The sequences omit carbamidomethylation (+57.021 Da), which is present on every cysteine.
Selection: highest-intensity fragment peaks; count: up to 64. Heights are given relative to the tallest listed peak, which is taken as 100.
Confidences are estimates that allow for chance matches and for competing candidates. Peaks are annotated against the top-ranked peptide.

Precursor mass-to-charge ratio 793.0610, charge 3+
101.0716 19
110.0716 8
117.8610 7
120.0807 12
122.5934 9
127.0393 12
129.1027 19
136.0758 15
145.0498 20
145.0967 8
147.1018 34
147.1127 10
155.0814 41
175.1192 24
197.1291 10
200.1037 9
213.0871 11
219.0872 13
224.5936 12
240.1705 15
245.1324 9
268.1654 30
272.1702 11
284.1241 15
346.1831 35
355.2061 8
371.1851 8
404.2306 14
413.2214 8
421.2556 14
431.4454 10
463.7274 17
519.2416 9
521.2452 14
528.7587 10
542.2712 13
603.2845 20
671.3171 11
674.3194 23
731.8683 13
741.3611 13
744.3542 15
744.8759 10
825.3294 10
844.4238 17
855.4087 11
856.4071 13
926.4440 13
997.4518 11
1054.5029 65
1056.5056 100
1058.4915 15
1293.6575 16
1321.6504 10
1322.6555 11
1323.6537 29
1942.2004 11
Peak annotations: 175.12: y1 +R | 346.18: y3 +GN | 603.28: y6 +AAD | 674.32: y7 +A | 844.42: y9 +AV | 1056.51: y11 +PD | 528.76: y11 2+ | 1323.65: y14 +PGL | 413.22: b3 +RQQ | 542.27: b4 +E | 741.36: b6 +QA | 371.19: b6 2+ | 855.41: b7 +N | 926.44: b8 +A | 463.73: b8 2+ | 1054.50: b9 +Q | 1321.65: b12 +PGL | 519.24: b9-NH3 2+ | 1293.66: a12 | 155.08: internal PG | 200.10: internal QA | 213.09: internal PD | 268.17: internal PGL | 284.12: internal PDA | 101.07: imm Q | 1322.66: b12 isotope
Top candidate: RQQEQANAQPGLPDAVAAADGNR
Confidence in the match: 99%
Mods: none | Chemical formula: C96H157N35O36 | Monoisotopic mass: 2376.1530 Da | Precursor mass error: +3.4 ppm | Matched intensity: 60% | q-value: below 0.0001 | Protein match: Uncharacterized protein (CHLRE_01g025400v5, A0A2K3E6E5) | Protein positions: 1519-1541 | Organism: Chlamydomonas reinhardtii | Measured neutral mass: 2376.161 Da

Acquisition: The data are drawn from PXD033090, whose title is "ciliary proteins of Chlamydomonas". Organism of origin: Chlamydomonas reinhardtii. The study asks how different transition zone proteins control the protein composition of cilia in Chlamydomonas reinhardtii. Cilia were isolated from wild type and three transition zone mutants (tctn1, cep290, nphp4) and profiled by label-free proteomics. Sample conditions: strain: 21gr (CC-1690, mt+); genotype: wild type; material: cilia. Digestion of the proteins employed trypsin. MS2 spectra: HCD, acquired on Q Exactive HF.